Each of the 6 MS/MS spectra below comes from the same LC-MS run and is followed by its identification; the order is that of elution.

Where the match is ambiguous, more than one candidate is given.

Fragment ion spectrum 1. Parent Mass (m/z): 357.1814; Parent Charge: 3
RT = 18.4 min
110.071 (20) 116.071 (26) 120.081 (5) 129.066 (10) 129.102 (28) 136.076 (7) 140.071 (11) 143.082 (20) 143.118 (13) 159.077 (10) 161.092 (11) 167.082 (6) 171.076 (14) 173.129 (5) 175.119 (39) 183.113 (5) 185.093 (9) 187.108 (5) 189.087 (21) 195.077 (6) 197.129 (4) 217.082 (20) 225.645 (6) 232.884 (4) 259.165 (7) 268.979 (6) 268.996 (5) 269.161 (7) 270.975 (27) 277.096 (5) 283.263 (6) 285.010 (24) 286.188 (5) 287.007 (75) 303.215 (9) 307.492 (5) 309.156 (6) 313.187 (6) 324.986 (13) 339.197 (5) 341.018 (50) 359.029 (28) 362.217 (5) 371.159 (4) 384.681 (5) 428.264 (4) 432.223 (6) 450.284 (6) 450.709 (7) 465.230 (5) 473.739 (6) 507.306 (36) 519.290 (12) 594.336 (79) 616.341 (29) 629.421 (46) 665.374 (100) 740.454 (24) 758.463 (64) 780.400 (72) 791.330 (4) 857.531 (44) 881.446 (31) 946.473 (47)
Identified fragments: 175.119 [y1 +R]; 303.215 [y2 +K]; 450.284 [y3 +F]; 225.645 [y3++]; 507.306 [y4 +G]; 594.336 [y5 +S]; 665.374 [y6 +A]; 780.400 [y7 +D]; 881.446 [y8 +T]; 189.087 [b2 +ST]; 286.188 [y2-NH3]; 432.223 [y8-H2O++]; 171.076 [b2-H2O]; 161.092 [a2]; 120.081 [F immonium]
Interpretation: STTDASGFKR
Certainty: 0.99
Precursor mass error: +2.2 ppm | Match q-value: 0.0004

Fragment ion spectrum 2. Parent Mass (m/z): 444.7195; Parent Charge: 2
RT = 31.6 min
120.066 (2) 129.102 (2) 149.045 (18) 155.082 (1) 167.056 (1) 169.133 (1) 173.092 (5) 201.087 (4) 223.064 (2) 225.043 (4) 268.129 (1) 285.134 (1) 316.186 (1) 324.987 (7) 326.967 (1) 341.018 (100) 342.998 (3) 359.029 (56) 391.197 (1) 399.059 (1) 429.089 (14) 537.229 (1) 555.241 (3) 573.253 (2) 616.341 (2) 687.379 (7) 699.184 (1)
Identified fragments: 120.066 [y1 +T]; 316.186 [y3 +PV]; 201.087 [b2 +AE]; 573.253 [b6]; 555.241 [b6-H2O]; 173.092 [a2]
Interpretation: AESPTSPVT
Certainty: 0.90
Precursor mass error: +0.9 ppm | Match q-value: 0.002 | Protein match: A-kinase anchor protein 12 (AKAP12, Q02952)

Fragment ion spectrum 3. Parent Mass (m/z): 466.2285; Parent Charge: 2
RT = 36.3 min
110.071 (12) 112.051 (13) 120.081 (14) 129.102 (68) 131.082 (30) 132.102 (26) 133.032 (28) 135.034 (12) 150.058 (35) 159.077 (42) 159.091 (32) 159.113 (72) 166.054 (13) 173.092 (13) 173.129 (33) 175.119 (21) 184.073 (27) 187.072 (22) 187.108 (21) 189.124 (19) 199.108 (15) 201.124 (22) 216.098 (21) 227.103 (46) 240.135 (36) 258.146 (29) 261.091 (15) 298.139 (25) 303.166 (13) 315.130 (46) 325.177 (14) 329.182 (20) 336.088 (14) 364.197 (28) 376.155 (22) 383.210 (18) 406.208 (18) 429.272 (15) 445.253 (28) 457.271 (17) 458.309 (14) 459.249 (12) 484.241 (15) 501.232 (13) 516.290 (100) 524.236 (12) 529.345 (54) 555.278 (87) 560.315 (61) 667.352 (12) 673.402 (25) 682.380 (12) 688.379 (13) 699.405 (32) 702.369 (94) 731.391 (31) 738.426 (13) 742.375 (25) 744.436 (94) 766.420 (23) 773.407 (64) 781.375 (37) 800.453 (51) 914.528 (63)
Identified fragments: 132.102 [y1 +L]; 189.124 [y2 +G]; 303.166 [y3 +N]; 187.072 [b2 +GE]; 315.130 [b3 +Q]; 501.232 [b5 +VS]; 159.077 [a2]
Interpretation: GEQVSQNGL
Certainty: 0.90
Precursor mass error: +1.9 ppm | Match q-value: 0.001 | Protein match: Spectrin beta chain, non-erythrocytic 1 (SPTBN1, Q01082)
Probably co-isolated: KEPEAPEM, charge 2, m/z 465.72; its peaks: 150.058 [y1]; 258.146 [b2]; 376.155 [y3]; 484.241 [b4]; 555.278 [b5]; 781.375 [b7]

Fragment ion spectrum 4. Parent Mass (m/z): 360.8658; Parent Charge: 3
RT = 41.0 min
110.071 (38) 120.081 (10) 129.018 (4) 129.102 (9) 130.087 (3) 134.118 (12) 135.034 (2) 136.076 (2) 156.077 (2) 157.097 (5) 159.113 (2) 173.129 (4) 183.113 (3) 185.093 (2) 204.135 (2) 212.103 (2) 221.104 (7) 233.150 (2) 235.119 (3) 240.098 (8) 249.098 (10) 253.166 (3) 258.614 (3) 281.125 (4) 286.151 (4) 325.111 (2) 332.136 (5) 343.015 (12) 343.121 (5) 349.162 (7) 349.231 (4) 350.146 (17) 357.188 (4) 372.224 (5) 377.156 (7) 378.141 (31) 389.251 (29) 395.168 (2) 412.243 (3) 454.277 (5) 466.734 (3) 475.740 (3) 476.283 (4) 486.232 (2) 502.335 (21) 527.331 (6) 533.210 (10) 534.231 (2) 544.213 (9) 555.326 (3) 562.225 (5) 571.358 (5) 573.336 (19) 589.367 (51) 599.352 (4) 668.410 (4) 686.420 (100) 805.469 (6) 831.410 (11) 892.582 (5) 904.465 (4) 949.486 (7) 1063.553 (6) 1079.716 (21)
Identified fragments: 233.150 [y2 +TL]; 389.251 [y3 +R]; 502.335 [y4 +I]; 589.367 [y5 +S]; 686.420 [y6 +P]; 412.243 [y7++ +H]; 395.168 [b3 +QEH]; 949.486 [b8]; 372.224 [y3-NH3]; 571.358 [y5-H2O]; 668.410 [y6-H2O]; 805.469 [y7-H2O]; 240.098 [b2-H2O]; 377.156 [b3-H2O]; 378.141 [b3-NH3]; 562.225 [b5-NH3]; 281.125 [b5-H2O++]; 831.410 [b7-NH3]; 466.734 [b8-NH3++]; 157.097 [PS-CO internal]; 185.093 [PS internal]; 235.119 [HP internal]; 454.277 [PSIR internal]; 555.326 [PSIRT internal]; 110.071 [H immonium]
Interpretation: QEHPSIRTL
Certainty: 0.99
Precursor mass error: +3.0 ppm | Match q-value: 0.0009 | Protein match: Importin-5 (IPO5, O00410)

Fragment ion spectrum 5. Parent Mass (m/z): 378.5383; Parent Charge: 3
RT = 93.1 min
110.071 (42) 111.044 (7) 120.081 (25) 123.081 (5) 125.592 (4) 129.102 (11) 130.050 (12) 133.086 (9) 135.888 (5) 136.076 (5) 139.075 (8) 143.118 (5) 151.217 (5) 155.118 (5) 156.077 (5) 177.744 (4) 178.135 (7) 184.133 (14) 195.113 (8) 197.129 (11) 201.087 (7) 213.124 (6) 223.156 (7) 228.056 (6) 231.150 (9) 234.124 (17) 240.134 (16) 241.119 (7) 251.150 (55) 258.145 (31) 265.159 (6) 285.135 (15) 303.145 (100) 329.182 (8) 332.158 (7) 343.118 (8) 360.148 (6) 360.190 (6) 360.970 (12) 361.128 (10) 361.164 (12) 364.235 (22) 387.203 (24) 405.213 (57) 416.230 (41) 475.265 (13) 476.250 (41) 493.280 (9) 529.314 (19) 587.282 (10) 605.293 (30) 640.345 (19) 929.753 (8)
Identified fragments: 303.145 [y2 +HF]; 416.230 [y3 +L]; 529.314 [y4 +I]; 265.159 [y4++]; 258.145 [b2 +KE]; 405.213 [b3 +F]; 476.250 [b4 +A]; 605.293 [b5 +E]; 285.135 [y2-H2O]; 640.345 [y5-H2O]; 240.134 [b2-H2O]; 241.119 [b2-NH3]; 387.203 [b3-H2O]; 587.282 [b5-H2O]; 201.087 [AE internal]; 223.156 [LH-CO internal]; 251.150 [LH internal]; 364.235 [ILH internal]; 493.280 [EILH internal]; 110.071 [H immonium]; 120.081 [F immonium]
Interpretation: KEFAEILHF
Certainty: 0.99
Precursor mass error: +1.2 ppm | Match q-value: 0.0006 | Protein match: CYFIP-related Rac1 interactor A (CYRIA, Q9H0Q0)

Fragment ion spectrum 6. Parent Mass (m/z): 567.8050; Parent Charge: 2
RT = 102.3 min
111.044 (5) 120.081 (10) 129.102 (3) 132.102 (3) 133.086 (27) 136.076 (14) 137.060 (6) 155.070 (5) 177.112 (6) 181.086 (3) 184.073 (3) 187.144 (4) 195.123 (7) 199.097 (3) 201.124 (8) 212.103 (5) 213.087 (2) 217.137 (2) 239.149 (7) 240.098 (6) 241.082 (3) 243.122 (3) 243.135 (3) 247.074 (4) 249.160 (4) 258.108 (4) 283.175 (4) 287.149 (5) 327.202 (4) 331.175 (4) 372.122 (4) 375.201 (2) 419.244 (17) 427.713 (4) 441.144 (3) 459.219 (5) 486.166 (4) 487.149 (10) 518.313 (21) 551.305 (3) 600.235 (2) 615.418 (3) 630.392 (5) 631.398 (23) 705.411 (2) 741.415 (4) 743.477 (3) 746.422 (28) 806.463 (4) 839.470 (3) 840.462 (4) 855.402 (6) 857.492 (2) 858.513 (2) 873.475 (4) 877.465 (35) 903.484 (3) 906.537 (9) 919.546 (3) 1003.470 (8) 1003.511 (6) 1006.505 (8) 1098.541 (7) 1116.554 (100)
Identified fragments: 132.102 [y1 +L]; 877.465 [y7]; 1006.505 [y8 +E]; 741.415 [b6]; 1003.511 [b8 +FD]; 120.081 [F immonium]
Interpretation: KELELQFDL
Certainty: 0.85
Precursor mass error: -1.2 ppm | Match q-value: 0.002 | Protein match: Ribosome biogenesis regulatory protein homolog (RRS1, Q15050)
Probably co-isolated: QEMDLVRML, charge 2, m/z 567.79; its peaks: 258.108 [b2]; 419.244 [y3]; 518.313 [y4]; 631.398 [y5]; 746.422 [y6]; 1003.470 [b8]

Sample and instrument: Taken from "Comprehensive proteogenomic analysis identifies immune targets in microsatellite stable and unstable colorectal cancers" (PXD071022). The analysed material came from Homo sapiens. Sample details: material: primary tumor tissue (colon); clinical group: colorectal adenocarcinoma; extract: HLA class I peptides (W6/32 immunoprecipitation). Note that the peptides were measured with no protease digestion. The instrument in this experiment was Orbitrap Ascend.